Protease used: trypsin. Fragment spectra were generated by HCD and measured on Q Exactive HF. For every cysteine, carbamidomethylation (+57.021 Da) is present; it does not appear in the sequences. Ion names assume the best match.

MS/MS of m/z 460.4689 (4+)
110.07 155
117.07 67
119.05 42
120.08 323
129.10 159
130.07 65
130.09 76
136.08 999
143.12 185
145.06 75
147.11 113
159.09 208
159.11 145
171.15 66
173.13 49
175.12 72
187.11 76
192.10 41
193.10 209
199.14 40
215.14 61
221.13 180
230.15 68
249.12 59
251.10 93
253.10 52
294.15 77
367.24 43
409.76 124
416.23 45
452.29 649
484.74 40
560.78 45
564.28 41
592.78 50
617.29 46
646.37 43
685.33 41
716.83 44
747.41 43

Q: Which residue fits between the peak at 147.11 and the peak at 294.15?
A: Difference 147.04, in line with methionine (M) with oxidation (residue mass 147.04).

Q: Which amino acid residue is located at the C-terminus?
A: Residue: lysine (K).

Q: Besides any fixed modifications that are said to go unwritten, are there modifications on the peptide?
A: Yes. To report: oxidation on M14.

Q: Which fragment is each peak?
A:
  147.11 y_1
  294.15 y_2
  617.29 y_4
  484.74 y_7^2
  592.78 y_9^2
  716.83 y_11^2
  187.11 b_2
  129.10 y_1-H2O
  130.09 y_1-NH3
  230.15 y_2-CH4SO
  416.23 y_3-CH4SO
  560.78 y_9-CH4SO^2
  159.11 a_2
  117.07 int. SG-CO
  145.06 int. SG
  215.14 int. TI
  221.13 int. TF-CO
  249.12 int. TF
  110.07 Imm-H
  120.08 Imm-F
  136.08 Imm-Y
  159.09 Imm-W

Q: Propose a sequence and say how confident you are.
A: VSGYTFTDHTIHWM[Oxidation]K, probability 0.99

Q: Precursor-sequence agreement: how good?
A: The m/z calculates to 460.4687, so the error is +0.4 ppm.